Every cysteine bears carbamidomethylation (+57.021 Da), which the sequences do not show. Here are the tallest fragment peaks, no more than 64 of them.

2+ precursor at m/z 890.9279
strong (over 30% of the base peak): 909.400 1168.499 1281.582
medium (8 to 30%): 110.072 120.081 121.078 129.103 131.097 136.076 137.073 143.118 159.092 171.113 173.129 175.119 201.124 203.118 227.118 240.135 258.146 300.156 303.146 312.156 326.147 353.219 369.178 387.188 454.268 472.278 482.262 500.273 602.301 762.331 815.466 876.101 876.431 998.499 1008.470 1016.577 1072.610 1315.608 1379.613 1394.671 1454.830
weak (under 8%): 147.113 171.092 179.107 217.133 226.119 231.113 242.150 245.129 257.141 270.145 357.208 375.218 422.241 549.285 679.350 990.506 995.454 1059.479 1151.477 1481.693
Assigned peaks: 175.119 y1 | 602.301 y5 | 762.331 y6 | 909.400 y7 | 1008.470 y8 | 1168.499 y9 | 1281.582 y10 | 1394.671 y11 | 1481.693 y12 | 171.113 b2 | 300.156 b3 | 387.188 b4 | 500.273 b5 | 1151.477 y9-NH3 | 369.178 b4-H2O | 482.262 b5-H2O | 143.118 a2 | 472.278 a5 | 173.129 int SL-CO | 201.124 int SL | 120.081 F immonium
Peptide candidates: {"GIESLICVFCGNQQR": 0.99}
PTMs: only the fixed ones | Formula: C74H121N23O24S2 | Calculated monoisotopic mass: 1779.8396 Da | Matched intensity: 53% | Observed mass: 1779.841 Da | Order not fixed by the main ion series: G1-I2, G11-Q14

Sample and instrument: Origin (species): Arabidopsis thaliana. Sample conditions: material: aerial parts; treatment: wind 4 m/s for 5 min; genotype: MKK1-TurboID transgenic. Analysis was carried out on Orbitrap Fusion Lumos.